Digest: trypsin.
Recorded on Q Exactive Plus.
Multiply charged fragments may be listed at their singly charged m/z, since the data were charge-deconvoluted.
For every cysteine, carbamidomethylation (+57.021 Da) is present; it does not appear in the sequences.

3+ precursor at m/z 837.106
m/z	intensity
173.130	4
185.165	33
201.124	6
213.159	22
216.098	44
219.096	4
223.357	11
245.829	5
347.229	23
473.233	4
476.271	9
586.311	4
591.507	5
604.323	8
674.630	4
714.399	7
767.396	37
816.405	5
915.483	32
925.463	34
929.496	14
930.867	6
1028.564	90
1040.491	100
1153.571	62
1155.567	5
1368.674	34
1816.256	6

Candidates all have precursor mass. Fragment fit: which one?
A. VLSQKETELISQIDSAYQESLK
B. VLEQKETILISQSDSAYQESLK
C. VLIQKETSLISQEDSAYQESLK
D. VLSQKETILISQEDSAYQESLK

A.

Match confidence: very strong
What each peak is: 173.13 is LS-CO internal | 185.17 is a(2) | 201.12 is LS internal | 213.16 is b(2) | 216.10 is SQ internal | 347.23 is y(3) | 473.23 is SQKE internal | 476.27 is y(4) | 586.31 is y(5)-H2O | 604.32 is y(5) | 767.40 is y(6) | 915.48 is b(8) | 925.46 is y(8) | 1028.56 is b(9) | 1040.49 is y(9) | 1153.57 is y(10) | 1368.67 is y(12)